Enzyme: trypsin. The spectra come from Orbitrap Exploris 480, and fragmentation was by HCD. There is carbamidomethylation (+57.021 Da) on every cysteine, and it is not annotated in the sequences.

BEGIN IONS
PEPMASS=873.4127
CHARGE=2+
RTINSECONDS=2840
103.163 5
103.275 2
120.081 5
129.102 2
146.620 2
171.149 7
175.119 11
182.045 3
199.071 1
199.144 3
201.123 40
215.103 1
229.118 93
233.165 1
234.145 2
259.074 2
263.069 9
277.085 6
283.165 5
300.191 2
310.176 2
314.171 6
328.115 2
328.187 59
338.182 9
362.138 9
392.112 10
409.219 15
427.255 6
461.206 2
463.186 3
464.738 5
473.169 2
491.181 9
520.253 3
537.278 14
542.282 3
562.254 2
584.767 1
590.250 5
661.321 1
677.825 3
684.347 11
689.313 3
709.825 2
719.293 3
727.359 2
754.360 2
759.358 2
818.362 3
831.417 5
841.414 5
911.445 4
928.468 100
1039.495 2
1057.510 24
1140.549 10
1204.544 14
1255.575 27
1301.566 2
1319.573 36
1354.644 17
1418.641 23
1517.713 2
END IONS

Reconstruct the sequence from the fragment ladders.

A precursor at m/z 873.4127 with charge 2+ means a neutral mass of 1744.811 Da.

y series, C-terminal residue first, counted from water plus a proton (19.018):
y1 175.119: +156.101 = R
y2 338.182: +163.063 = Y
y3 409.219: +71.037 = A
y4 537.278: +128.059 = Q
y5 684.347: +147.069 = F
y6 831.417: +147.070 = F
y7 928.468: +97.051 = P
y8 1057.510: +129.042 = E
y9 1204.544: +147.034 = M(+15.99)
y10 1319.573: +115.029 = D
y11 1418.641: +99.068 = V
y12 1517.713: +99.072 = V
Gap between the last y ion and the whole peptide (MH+): 228.11 = possibly D + L/I, or E + V, or M + P, or N + N

b ladder as read from the N-terminus, with a proton (1.007) as the base:
b2 229.118: +228.111 = possibly D + L/I, or E + V, or M + P
b3 328.187: +99.069 = V
b4 427.255: +99.068 = V
b5 542.282: +115.027 = D
b6 689.313: +147.031 = M(+15.99)
b7 818.362: +129.049 = E

Together the steps give (228.111 Da)VVDM(ox)EPFFQAYR, with each open stretch written as its mass.

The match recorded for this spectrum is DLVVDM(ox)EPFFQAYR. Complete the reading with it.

The gap of 228.111 is DL, calculated 228.111.
Calculated mass 1744.813 Da; observed 1744.811 Da.

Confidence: almost certain
Annotated peaks: 120.081 [imm. F] | 171.149 [VV-CO internal] | 175.119 [y1+] | 199.144 [VV internal] | 201.123 [a2+] | 215.103 [VD internal] | 229.118 [b2+] | 259.074 [M(ox)E-H2O internal] | 263.069 [DM(ox) internal] | 277.085 [M(ox)E internal] | 300.191 [a3+] | 310.176 [b3-H2O+] | 314.171 [VVD internal] | 328.187 [b3+] | 338.182 [y2+] | 362.138 [VDM(ox) internal] | 392.112 [DM(ox)E internal] | 409.219 [y3+] | 427.255 [b4+] | 461.206 [VVDM(ox) internal] | 464.738 [y7++] | 491.181 [VDM(ox)E internal] | 520.253 [y4-NH3+] | 537.278 [y4+] | 542.282 [b5+] | 661.321 [a6+] | 677.825 [y11-CH4SO++] | 684.347 [y5+] | 689.313 [b6+] | 709.825 [y11++] | 727.359 [y12-CH4SO++] | 754.360 [b7-CH4SO+] | 759.358 [y12++] | 818.362 [b7+] | 831.417 [y6+] | 841.414 [precursor-CH4SO++] | 911.445 [y7-NH3+] | 928.468 [y7+] | 1039.495 [y8-H2O+] | 1057.510 [y8+] | 1140.549 [y9-CH4SO+] | 1204.544 [y9+] | 1255.575 [y10-CH4SO+] | 1301.566 [y10-H2O+] | 1319.573 [y10+] | 1354.644 [y11-CH4SO+] | 1418.641 [y11+] | 1517.713 [y12+]